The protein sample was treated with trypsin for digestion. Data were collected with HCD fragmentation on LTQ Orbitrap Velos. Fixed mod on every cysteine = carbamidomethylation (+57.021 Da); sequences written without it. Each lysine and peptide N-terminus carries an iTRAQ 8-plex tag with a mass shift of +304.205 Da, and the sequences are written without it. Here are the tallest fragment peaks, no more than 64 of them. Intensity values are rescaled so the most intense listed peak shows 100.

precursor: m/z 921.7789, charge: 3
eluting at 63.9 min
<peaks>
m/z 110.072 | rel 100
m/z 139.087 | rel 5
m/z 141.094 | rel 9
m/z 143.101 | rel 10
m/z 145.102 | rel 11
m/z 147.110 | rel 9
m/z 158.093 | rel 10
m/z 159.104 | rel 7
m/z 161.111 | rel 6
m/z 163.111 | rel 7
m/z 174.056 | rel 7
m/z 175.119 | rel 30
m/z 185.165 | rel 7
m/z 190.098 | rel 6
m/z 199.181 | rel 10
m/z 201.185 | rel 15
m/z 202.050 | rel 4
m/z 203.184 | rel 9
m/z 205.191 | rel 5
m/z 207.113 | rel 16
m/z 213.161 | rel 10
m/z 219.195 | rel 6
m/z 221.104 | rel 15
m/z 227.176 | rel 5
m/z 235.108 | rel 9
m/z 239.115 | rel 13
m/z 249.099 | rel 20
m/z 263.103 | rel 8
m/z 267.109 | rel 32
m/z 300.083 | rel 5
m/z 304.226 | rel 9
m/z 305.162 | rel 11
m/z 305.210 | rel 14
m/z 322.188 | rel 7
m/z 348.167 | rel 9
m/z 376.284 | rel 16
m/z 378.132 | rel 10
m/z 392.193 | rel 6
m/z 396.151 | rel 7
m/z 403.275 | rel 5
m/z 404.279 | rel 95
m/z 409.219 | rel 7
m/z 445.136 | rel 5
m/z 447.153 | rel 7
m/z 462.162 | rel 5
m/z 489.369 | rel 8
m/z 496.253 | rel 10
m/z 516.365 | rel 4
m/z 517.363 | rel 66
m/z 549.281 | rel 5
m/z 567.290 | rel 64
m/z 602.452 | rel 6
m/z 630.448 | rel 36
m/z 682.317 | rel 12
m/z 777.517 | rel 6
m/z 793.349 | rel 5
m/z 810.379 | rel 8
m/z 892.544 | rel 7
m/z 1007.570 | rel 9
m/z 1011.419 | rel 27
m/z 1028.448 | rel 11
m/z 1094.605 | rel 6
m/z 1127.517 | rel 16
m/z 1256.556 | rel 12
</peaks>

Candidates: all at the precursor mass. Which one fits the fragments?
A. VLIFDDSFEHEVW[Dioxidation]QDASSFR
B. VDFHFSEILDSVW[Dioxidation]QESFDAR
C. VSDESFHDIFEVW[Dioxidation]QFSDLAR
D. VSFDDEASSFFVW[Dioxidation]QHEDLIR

Pick A, VLIFDDSFEHEVW[Dioxidation]QDASSFR. b and y ions matched: 17 for A, 3 for B, 3 for C and 2 for D.

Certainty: 0.90
Peaks accounted for: 110.072: H immonium, 404.279: b1, 517.363: b2, 567.290: y5, 630.448: b3, 267.109: int EH, 175.119: y1, 1011.419: y8-NH3, 249.099: int EH-H2O, 1127.517: y9, 207.113: int SF-CO, 376.284: a1, 305.210: cleaved tag, 239.115: int EH-CO, 1256.556: y10, 682.317: y6, 1028.448: y8, 305.162: y2-NH3, 158.093: y1-NH3, 199.181: int LI-CO, 496.253: y4, 378.132: int FDD, 235.108: int SF, 1007.570: b6, 489.369: a2, 810.379: y7, 263.103: int FD, 396.151: int EHE, 409.219: y3, 322.188: y2, 892.544: b5, 602.452: a3, 1094.605: b7, 392.193: y3-NH3, 777.517: b4, 549.281: y5-H2O, 462.162: int W[Dioxidation]QD, 793.349: y7-NH3, 227.176: int LI